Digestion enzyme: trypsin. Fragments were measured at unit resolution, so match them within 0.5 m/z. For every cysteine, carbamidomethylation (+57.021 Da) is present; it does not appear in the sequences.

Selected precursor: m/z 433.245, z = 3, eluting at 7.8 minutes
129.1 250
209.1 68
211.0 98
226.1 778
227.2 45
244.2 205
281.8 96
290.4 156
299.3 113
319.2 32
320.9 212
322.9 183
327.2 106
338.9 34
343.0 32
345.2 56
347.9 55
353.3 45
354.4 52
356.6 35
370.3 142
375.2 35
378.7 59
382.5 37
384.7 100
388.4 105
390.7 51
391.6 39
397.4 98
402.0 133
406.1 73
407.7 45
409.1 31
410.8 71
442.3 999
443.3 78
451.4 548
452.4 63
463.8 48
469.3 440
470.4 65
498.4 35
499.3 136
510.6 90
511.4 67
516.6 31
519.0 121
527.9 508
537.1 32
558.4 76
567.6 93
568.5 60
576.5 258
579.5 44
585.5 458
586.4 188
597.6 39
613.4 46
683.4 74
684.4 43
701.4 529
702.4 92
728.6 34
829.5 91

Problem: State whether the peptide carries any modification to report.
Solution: No, nothing to report.

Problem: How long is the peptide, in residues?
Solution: Length: 12 residues.

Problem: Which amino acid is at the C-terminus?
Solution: K = lysine.

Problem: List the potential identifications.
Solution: RVADGSDKPKPK
Estimated confidence: secure, 99%
Other contenders: n/a

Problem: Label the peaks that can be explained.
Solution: y2-H2O+ (226.1), y2+ (244.2), a3+ or y5++ (299.3), b3+ (327.2), b11+++ (384.7), b4+ (442.3), b4+ isotope (443.3), y4-H2O+ (451.4), b9++ (463.8), y4+ (469.3), y4+ isotope (470.4), b5+ (499.3), b10-H2O++ (519.0), b10++ (527.9), b11++ (576.5), y5-H2O+ (579.5), y5+ (597.6), b7-H2O+ (683.4), b7-H2O+ isotope (684.4), b7+ (701.4), b7+ isotope (702.4), b8+ (829.5)